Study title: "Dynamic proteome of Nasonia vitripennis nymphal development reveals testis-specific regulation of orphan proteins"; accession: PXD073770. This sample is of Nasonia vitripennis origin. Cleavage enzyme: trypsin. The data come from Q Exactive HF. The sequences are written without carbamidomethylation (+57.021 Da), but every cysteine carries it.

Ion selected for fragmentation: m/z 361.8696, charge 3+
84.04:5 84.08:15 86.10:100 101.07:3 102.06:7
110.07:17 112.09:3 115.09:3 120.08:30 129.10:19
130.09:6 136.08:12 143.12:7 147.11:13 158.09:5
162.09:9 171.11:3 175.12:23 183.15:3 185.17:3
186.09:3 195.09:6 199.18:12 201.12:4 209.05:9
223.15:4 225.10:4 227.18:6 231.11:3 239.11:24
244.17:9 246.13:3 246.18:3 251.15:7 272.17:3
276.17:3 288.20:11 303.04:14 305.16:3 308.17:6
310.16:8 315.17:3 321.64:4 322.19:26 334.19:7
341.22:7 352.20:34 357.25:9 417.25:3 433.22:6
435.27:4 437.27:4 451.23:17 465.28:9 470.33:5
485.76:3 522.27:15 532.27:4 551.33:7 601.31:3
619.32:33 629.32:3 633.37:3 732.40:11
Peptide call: LTHLPAEFR (prob. 99%)
Chemical formula: C50H78N14O13 | Calculated mass: 1082.5873 Da | Error: -0.3 ppm | Matched intensity: 62% | Cleavages seen: 7 of 8 | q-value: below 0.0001
Explained peaks:
  84.04 imm(E-H2O)
  86.10 imm(L/I)
  102.06 imm(E)
  110.07 imm(H)
  112.09 imm(R-NH3)
  120.08 imm(F)
  158.09 y1-NH3
  175.12 y1
  223.15 internal HL-CO
  239.11 internal TH
  251.15 internal HL
  305.16 y2-NH3
  310.16 y5++
  322.19 y2
  334.19 b3-H2O
  352.20 b3
  433.22 y3-H2O
  451.23 y3
  465.28 b4
  485.76 y8++
  522.27 y4
  601.31 y5-H2O
  619.32 y5
  633.37 b6
  732.40 y6